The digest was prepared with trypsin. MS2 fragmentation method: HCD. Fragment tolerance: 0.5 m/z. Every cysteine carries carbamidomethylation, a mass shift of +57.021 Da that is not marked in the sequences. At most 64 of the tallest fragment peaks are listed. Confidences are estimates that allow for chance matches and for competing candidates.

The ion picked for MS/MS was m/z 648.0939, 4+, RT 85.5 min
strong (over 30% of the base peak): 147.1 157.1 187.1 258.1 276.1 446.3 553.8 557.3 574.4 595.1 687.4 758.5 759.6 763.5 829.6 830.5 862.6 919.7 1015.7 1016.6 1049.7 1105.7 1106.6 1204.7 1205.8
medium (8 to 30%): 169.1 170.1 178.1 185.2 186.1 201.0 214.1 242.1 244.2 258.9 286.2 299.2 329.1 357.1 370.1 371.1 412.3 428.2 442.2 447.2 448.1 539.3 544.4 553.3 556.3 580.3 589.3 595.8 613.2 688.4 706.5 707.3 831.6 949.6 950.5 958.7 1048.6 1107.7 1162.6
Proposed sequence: VGEAIVHGVGEGVGEALGEAAIQGIEK
Confidence in the match: near certain
Modified residues: none
Calculated mass: 2588.3446 Da
Mass error: +0.7 ppm
Matched intensity: 52%
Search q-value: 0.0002
Precursor neutral mass: 2588.346 Da
Residues whose order the peaks leave open: V1-G2, A4-H7, G14-L17, G24-I25
Identified fragments: 147.1 -> y1, 276.1 -> y2, 446.3 -> y4, 574.4 -> y5, 687.4 -> y6, 758.5 -> y7, 829.6 -> y8, 958.7 -> y9, 1015.7 -> y10, 157.1 -> b2, 286.2 -> b3, 706.5 -> b7, 763.5 -> b8, 862.6 -> b9, 919.7 -> b10, 1048.6 -> b11, 1105.7 -> b12, 1204.7 -> b13, 428.2 -> y4-H2O, 556.3 -> y5-H2O, 447.2 -> y4 isotope, 759.6 -> y7 isotope, 830.5 -> y8 isotope, 1016.6 -> y10 isotope, 1106.6 -> b12 isotope, 1205.8 -> b13 isotope